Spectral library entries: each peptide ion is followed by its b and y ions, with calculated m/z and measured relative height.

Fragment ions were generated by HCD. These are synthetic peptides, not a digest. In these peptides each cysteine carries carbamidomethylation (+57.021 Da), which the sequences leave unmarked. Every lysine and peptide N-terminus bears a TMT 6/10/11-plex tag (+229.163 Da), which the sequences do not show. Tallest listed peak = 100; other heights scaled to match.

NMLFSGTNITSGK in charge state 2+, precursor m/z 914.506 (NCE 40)
344.213	100	b1
376.276	48	y1
433.297	26	y2
475.254	99	b2
520.329	26	y3
588.338	68	b3
621.377	37	y4
734.461	11	y5
735.406	29	b4
822.438	15	b5
848.504	8	y6
879.460	10	b6
949.552	4	y7
980.507	8	b7
1006.573	5	y8
1093.605	9	y9
1094.550	20	b8
1207.634	3	b9
1240.673	5	y10
1308.682	3	b10

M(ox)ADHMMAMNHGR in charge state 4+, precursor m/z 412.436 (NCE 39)
175.119	40	y1
185.103	33	y3++
232.140	100	y2
242.125	6	y4++
307.645	7	y5++
343.164	15	y6++
350.668	88	b4++
369.199	42	y3
377.206	12	b1
408.684	4	y7++
416.188	29	b5++
448.243	7	b2
481.708	11	b6++
483.242	38	y4
563.270	27	b3
614.283	17	y5
685.320	27	y6
700.329	21	b4
816.360	10	y7
947.401	3	y8

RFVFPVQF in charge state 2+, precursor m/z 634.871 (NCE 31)
166.086	13	y1
294.145	14	y2
390.242	17	b4++
438.768	41	b5++
488.303	35	b6++
490.266	9	y4
552.332	100	b7++
632.408	9	b3
779.477	31	b4
975.598	57	b6
1103.656	6	b7

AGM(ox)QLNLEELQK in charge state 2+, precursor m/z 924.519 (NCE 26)
301.207	50	b1
376.276	100	y1
504.334	50	y2
617.418	100	y3
746.461	50	y4
875.504	50	y5
1102.631	100	y7
1231.619	50	b9

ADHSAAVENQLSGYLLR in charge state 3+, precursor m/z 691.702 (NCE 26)
175.119	9	y1
277.150	14	b3++
288.203	4	y2
320.666	29	b4++
356.185	53	b5++
391.703	100	b6++
401.287	4	y3
416.234	11	b2
441.238	17	b7++
505.759	22	b8++
553.293	11	b3
562.780	15	b9++
564.350	3	y4
621.372	16	y5
626.810	18	b10++
640.325	6	b4
683.352	5	b11++
708.404	50	y6
711.362	11	b5
782.399	19	b6
821.488	33	y7
881.468	12	b7
949.547	13	y8
1010.510	6	b8
1063.589	25	y9
1124.553	3	b9
1192.632	24	y10
1252.612	1	b10
1291.700	7	y11
1362.738	4	y12
1433.775	1	y13